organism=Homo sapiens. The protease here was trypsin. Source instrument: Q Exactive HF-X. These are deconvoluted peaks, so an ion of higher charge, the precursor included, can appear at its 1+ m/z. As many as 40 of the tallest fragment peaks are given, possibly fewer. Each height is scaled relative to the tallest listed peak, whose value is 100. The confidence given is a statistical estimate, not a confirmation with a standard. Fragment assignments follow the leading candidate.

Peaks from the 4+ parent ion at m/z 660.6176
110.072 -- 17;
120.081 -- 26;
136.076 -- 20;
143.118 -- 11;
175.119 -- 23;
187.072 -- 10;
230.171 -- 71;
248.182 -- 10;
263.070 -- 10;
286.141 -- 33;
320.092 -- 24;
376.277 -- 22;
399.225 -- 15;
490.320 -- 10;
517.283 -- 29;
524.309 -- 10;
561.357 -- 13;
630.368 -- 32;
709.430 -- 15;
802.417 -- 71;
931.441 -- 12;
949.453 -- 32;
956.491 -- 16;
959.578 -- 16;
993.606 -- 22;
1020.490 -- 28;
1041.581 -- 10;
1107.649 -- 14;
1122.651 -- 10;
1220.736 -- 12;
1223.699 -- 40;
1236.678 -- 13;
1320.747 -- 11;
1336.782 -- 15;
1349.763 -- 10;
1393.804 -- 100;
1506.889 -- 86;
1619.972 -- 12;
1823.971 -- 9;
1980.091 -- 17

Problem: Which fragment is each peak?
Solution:
* 175.119 = y1 +R
* 993.606 = y6
* 1122.651 = y7 +E
* 1223.699 = y8 +T
* 1336.782 = y9 +I
* 1393.804 = y10 +G
* 1506.889 = y11 +L
* 1619.972 = y12 +I
* 517.283 = b3 +[+229.1629]-EGT
* 630.368 = b4 +I
* 802.417 = b6 +GD
* 949.453 = b7 +M[+15.9949]
* 1020.490 = b8 +A
* 931.441 = b7-H2O
* 956.491 = b8-CH4SO
* 263.070 = int. DM[+15.9949]
* 286.141 = int. IGD
* 320.092 = int. GDM[+15.9949]
* 120.081 = imm F
* 230.171 = tag ion

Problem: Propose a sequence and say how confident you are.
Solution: {"[+229.1629]-EGTIGDM[+15.9949]AILGITESFQVK[+229.1629]R": "secure"}

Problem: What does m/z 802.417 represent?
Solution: The ion observed at m/z 802.417 is b6. It represents the first 6 residues (EGTIGD), charge 1+.